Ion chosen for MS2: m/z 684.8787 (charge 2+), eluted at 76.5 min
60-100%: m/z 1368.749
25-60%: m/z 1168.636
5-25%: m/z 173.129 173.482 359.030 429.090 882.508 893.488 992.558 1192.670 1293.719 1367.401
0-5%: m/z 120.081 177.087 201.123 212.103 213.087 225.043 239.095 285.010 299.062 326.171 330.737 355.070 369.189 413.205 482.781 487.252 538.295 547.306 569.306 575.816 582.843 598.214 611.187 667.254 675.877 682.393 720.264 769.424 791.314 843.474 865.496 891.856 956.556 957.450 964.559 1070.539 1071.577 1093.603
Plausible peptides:
* SLPDLSRLPNVTG (prob. 99%)
Modifications: none
Molecular formula: C59H101N17O20
Mass error: +1.4 ppm
Share of listed intensity explained: 71%
Cleavages seen: 9 of 12
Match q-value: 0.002
From protein: Regulation of nuclear pre-mRNA domain-containing protein 1A (RPRD1A, Q96P16)
Protein positions: 285-297
Peak annotations:
ion	m/z
a2	173.13
y2	177.09
b2	201.12
int LPD	326.17
b4	413.21
y5	487.25
b10-18(2+)	538.30
b10(2+)	547.31
int PDLSR	569.31
y11-18(2+)	575.82
p-18(2+)	675.88
int PDLSRL	682.39
b7	769.42
y8	843.47
b8	882.51
y9	956.56
y10	1071.58
b10	1093.60
y11	1168.64
b11	1192.67
b12	1293.72
p	1368.75

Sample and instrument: The sample material stems from Homo sapiens. Prep note: protease digestion skipped. Instrument = Orbitrap Fusion.